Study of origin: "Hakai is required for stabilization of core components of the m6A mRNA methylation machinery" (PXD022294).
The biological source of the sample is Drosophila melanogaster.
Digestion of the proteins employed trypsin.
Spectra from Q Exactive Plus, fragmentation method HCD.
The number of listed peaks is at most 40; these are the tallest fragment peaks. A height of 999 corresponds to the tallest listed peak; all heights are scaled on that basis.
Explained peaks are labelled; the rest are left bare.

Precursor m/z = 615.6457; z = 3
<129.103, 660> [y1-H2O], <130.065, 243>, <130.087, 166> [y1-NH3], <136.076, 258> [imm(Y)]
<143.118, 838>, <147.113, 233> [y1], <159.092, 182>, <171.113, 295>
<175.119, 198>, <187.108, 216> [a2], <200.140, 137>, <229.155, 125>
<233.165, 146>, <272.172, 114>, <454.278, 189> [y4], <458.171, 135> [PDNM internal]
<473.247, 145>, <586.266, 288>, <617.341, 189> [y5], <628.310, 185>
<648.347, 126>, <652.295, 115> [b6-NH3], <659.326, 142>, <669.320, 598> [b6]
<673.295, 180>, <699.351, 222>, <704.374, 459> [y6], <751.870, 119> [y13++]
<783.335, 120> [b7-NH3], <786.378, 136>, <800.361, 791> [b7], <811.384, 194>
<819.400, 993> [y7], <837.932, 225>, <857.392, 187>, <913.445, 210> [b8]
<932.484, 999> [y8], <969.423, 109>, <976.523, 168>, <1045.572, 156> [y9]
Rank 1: DVKPDNMLLDSYGHLK (99%)
Intensity explained: 59%
Bond coverage: 9 of 15
Source protein: Rho-associated protein kinase (Rok, Q9U779)
Species: Drosophila melanogaster
Stretches of unproven order: D1-K3, P4-N6, G13-L15